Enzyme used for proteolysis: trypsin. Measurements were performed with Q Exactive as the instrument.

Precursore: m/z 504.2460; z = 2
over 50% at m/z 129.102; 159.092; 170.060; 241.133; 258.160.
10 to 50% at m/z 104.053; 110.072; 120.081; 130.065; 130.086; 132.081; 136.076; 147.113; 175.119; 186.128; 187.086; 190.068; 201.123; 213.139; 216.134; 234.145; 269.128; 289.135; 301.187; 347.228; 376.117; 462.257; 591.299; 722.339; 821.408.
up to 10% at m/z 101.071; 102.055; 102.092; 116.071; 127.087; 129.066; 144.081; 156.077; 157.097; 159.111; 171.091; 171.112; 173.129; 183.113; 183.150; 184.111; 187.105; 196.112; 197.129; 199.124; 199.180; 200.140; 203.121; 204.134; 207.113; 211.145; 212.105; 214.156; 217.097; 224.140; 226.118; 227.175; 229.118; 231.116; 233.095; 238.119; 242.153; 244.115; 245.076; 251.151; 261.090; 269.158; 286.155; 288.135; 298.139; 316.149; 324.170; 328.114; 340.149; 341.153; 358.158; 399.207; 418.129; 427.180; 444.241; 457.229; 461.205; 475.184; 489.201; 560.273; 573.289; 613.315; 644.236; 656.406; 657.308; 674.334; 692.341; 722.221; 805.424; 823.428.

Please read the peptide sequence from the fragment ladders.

Taking the precursor at m/z 504.2460 with its charge of 2+, we get a neutral mass of 1006.477 Da.

The y series is read from the C-terminus and starts from water plus a proton (19.018):
y1 147.113: +128.095 = K
y2 234.145: +87.032 = S
y3 347.228: +113.083 = L/I
y4 462.257: +115.029 = D
y5 591.299: +129.042 = E
y6 722.339: +131.040 = M
y7 821.408: +99.069 = V
Delta (MH+ - last y): 186.08 = W

Sequence matched: WVMEDLSK (theoretical mass 1006.479 Da). The mass differences alone cannot distinguish L from I.

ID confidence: 0.99
Annotated peaks: 159.092: W immonium, 258.160: a2, 129.102: y1-H2O, 234.145: y2, 376.117: int. MED, 722.339: y6, 147.113: y1, 347.228: y3, 462.257: y4, 130.086: y1-NH3, 821.408: y7, 104.053: M immonium, 591.299: y5, 216.134: y2-H2O, 286.155: b2, 573.289: y5-H2O, 102.055: E immonium, 475.184: int. VMED, 489.201: int. MEDL, 444.241: y4-H2O, 298.139: int. DLS-H2O, 316.149: int. DLS